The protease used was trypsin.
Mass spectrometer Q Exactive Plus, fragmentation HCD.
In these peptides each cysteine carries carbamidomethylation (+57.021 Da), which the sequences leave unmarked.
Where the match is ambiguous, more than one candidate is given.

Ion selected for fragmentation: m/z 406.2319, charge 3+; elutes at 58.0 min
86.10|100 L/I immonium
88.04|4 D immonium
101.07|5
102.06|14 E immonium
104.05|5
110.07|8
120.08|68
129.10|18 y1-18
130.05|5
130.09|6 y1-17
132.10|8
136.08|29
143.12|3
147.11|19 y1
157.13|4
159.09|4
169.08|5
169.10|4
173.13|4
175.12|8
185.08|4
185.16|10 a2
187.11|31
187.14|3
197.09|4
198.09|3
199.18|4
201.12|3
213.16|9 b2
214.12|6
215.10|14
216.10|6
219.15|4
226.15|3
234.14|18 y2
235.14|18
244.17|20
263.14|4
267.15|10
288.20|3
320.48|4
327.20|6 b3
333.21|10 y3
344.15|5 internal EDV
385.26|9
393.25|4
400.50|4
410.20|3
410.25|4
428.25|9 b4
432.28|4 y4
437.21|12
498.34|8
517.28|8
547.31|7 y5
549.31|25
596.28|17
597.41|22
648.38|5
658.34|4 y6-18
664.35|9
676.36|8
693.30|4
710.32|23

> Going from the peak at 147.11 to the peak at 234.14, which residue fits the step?
The residue matching the gap of 87.03 is serine (S), residue mass 87.03.

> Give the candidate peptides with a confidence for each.
IVNTLEDVVSK (prob. 0.99)